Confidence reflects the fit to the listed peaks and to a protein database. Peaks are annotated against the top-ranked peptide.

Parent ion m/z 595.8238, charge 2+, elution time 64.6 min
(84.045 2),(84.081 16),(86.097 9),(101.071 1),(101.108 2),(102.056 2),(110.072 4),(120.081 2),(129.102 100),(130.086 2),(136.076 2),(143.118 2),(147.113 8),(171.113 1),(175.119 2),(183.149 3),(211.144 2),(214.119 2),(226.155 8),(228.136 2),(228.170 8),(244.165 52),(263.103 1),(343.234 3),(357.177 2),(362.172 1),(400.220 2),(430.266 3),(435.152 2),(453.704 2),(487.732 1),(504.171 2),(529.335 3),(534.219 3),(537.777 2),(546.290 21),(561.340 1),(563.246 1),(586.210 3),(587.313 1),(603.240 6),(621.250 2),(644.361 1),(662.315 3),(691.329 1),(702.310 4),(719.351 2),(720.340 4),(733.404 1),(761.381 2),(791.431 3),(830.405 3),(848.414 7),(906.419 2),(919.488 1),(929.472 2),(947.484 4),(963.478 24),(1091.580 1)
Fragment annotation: 147.113 -> y1; 244.165 -> y2; 343.234 -> y3; 430.266 -> y4; 529.335 -> y5; 644.361 -> y6; 791.431 -> y7; 963.478 -> y9; 1091.580 -> y10; 546.290 -> y10^2; 228.170 -> b2; 400.220 -> b4; 662.315 -> b6; 761.381 -> b7; 848.414 -> b8; 947.484 -> b9; 129.102 -> y1-H2O; 130.086 -> y1-NH3; 226.155 -> y2-H2O; 537.777 -> y10-NH3^2; 211.144 -> b2-NH3; 830.405 -> b8-H2O; 929.472 -> b9-H2O; 919.488 -> a9; 587.313 -> parent-NH3^2; 263.103 -> internal DF; 362.172 -> internal FDV; 435.152 -> internal GDFD; 84.081 -> immonium K-NH3; 101.108 -> immonium K; 120.081 -> immonium F
Suggested sequence: VKGDFDVSVPK
Confidence: very strong, 99%
Chemical formula: C54H87N13O17
Backbone bonds with an ion: 9 of 10
From protein: Neuroblast differentiation-associated protein AHNAK (AHNAK, Q09666)
Protein positions: 4863-4873
Taxon: Homo sapiens
Neutral mass: 1189.633 Da
Residues whose order the peaks leave open: G3-D4

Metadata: Organisms in this study: Homo sapiens and Mus musculus. The protease used was trypsin. Mass spectrometer: Q Exactive.